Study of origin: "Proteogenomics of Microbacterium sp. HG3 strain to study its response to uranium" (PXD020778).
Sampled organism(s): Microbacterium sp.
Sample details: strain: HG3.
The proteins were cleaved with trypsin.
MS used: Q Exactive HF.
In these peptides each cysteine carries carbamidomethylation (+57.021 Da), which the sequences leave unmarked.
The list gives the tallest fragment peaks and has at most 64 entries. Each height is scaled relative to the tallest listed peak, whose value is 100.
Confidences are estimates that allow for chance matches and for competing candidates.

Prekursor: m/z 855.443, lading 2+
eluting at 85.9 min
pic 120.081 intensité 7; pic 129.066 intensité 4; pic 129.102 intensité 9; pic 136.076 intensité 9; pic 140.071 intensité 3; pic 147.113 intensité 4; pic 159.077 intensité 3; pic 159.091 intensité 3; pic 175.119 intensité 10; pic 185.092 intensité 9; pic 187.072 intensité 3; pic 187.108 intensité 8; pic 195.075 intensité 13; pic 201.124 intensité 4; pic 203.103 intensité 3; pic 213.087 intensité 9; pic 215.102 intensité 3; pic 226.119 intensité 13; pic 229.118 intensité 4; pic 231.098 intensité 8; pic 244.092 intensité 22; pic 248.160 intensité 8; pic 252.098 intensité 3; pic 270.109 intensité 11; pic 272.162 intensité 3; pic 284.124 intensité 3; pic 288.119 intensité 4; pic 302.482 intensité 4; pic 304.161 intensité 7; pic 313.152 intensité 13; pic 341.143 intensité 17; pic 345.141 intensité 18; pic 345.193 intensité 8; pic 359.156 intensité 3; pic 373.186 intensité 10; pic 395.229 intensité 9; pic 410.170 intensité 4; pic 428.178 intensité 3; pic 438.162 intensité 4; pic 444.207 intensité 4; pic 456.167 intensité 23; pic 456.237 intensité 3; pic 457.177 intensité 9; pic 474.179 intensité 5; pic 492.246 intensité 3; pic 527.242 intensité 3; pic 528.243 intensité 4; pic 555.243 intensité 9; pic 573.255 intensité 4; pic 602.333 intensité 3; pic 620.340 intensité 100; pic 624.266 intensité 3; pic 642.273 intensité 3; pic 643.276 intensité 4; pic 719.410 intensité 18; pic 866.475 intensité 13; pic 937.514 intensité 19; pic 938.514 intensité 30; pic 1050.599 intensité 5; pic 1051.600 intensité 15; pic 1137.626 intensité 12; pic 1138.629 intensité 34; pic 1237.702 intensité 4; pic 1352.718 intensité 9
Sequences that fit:
  ETGADVSIAFVPGAFTK, probability 99%
Molecular formula: C78H120N18O25; Cleavages seen: 13 of 16; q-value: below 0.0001; Source protein: Succinate--CoA ligase [ADP-forming] subunit alpha (sucD, A0AAJ5VD31); Protein positions: 72-88
Explained peaks: imm(F) (120.08) | internal GA (129.07) | y1-H2O (129.10) | y1 (147.11) | internal TG (159.08) | internal AD (187.07) | internal VS (187.11) | internal SI (201.12) | a2 (203.10) | b2-H2O (213.09) | internal DV (215.10) | internal PGA (226.12) | b2 (231.10) | internal GAD (244.09) | y2 (248.16) | b3-H2O (270.11) | internal SIA (272.16) | b3 (288.12) | b4-H2O (341.14) | internal TGAD (345.14) | b4 (359.16) | internal PGAF (373.19) | y3 (395.23) | b5-H2O (456.17) | b5 (474.18) | b6-H2O (555.24) | b6 (573.26) | y6-H2O (602.33) | y6 (620.34) | b7-H2O (642.27) | y7 (719.41) | y8 (866.48) | y9 (937.51) | y10 (1050.60) | y11 (1137.63)